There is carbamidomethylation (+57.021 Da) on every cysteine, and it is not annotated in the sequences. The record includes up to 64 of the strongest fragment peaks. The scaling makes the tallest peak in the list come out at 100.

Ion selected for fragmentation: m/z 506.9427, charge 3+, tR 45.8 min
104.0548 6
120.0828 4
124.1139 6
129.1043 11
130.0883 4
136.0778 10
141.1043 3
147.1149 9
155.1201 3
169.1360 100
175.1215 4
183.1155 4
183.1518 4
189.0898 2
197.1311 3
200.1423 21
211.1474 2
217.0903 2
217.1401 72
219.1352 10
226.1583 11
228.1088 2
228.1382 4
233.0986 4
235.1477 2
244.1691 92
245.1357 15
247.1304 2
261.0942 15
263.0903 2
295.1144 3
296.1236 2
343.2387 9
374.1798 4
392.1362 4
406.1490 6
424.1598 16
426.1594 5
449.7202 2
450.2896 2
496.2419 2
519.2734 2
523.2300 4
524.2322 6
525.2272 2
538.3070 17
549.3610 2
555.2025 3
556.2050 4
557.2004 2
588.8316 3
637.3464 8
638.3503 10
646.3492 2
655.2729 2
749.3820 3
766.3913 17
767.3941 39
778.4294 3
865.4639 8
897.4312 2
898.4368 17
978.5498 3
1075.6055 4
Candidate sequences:
- NIDTPLSNDVFKR, probability 90%
PTMs: none
Elemental formula: C66H107N19O22
Precursor mass error: +14.8 ppm
Matched intensity: 13%
Cleavages seen: 9 of 12
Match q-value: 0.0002
Observed mass: 1517.806 Da
Peak annotations:
- 120.0828: Imm-F
- 175.1215: y1
- 200.1423: a2
- 228.1382: b2
- 450.2896: y3
- 538.3070: y9 2+
- 549.3610: y4
- 588.8316: y10 2+
- 637.3464: y11-H2O 2+
- 646.3492: y11 2+
- 778.4294: y6
- 865.4639: y7
- 978.5498: y8
- 1075.6055: y9
Probably mixed in: LMEMYVPK/2 at m/z 505.76, with y1 147.1149, y2 244.1691, b2 245.1357, y3 343.2387, b3 374.1798, y6 766.3913, y7 897.4312

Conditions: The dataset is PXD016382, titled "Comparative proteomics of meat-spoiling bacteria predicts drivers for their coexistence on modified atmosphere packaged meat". Sample details: material: bacterial cells; medium: meat simulation medium; time: exponential growth phase. The digesting enzyme was trypsin. Instrument used: Q Exactive HF-X. Fragmentation used: HCD.